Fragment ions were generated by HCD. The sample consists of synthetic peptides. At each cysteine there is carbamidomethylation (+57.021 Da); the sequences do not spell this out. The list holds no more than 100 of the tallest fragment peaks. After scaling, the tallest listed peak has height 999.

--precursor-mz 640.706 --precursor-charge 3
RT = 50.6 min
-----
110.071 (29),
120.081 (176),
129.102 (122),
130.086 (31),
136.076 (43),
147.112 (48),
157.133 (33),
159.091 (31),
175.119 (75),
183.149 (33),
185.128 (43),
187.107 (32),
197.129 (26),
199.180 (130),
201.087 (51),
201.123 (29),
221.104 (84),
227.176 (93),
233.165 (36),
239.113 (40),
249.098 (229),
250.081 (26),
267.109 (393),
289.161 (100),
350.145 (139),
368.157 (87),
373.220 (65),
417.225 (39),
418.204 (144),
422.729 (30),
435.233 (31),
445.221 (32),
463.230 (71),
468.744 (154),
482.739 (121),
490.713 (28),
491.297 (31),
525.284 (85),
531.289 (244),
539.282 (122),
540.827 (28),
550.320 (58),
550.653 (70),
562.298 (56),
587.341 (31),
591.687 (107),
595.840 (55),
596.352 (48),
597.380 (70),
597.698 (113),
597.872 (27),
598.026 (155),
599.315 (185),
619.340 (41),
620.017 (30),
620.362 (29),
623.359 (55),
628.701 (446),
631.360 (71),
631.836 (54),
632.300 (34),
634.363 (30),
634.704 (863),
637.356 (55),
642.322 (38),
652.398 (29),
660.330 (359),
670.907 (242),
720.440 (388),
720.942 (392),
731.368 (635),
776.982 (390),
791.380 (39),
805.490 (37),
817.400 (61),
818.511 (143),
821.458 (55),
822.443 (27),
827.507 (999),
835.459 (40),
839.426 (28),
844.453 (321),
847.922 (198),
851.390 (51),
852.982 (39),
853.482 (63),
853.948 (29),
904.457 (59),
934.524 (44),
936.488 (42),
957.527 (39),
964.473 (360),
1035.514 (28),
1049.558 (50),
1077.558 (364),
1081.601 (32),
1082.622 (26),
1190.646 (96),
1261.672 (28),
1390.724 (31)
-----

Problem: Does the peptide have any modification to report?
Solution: No, none.

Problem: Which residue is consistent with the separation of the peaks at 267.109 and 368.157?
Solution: The gap amounts to 101.048; the matching residue is threonine (T) at residue mass 101.048.

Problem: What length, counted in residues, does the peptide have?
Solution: It has 16 residues.

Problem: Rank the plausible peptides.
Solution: {"EHTIVFLVRLLPETPR": "99%"}

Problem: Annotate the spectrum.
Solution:
- immonium H, 110.071
- immonium F, 120.081
- y1, 175.119
- internal-LL-CO, 199.180
- internal-LL, 227.176
- a2, 239.113
- b2-H2O, 249.098
- b2, 267.109
- b3-H2O, 350.145
- b3, 368.157
- y3, 373.220
- b4-H2O, 463.230
- y8^2+, 491.297
- y9^2+, 540.827
- b5-H2O, 562.298
- b10-NH3^2+, 596.352
- y5, 599.315
- p-H2O^3+, 634.704
- b11-H2O^2+, 652.398
- y11^2+, 670.907
- y12^2+, 720.440
- y12^2+ isotope, 720.942
- y13^2+, 776.982
- b7-H2O, 822.443
- y14^2+, 827.507